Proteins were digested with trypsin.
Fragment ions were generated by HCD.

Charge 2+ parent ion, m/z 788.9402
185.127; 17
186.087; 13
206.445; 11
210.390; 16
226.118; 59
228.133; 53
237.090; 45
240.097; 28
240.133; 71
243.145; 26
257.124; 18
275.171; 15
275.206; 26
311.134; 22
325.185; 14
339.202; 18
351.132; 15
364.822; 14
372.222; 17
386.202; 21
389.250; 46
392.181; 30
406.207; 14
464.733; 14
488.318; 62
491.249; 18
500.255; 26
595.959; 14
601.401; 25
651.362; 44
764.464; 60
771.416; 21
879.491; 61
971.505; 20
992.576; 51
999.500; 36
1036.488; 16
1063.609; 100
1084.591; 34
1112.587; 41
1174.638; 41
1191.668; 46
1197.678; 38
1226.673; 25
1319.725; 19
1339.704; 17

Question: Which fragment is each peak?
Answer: 275.21 = y2 +KK, 389.25 = y3 +N, 488.32 = y4 +V, 601.40 = y5 +I, 764.46 = y6 +Y, 879.49 = y7 +D, 992.58 = y8 +I, 1063.61 = y9 +A, 1191.67 = y10 +Q, 1319.73 = y11 +Q, 386.20 = b4, 372.22 = y3-NH3, 1174.64 = y10-NH3, 651.36 = y11-H2O^2, 240.13 = b3-H2O, 185.13 = internal AI, 228.13 = internal VQ, 243.15 = internal NK, 257.12 = internal QQ, 392.18 = internal IDY, 491.25 = internal DYIV

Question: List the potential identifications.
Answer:
1) GTVQQAIDYIVNKK | 99%

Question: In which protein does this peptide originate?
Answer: Acyl carrier protein (acpP, Q8KAN9), residues 66 to 79.

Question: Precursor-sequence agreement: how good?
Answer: +2.4 ppm, based on a calculated m/z of 788.9383.

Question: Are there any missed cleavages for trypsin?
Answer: Missed cleavage count: 1; located after K13.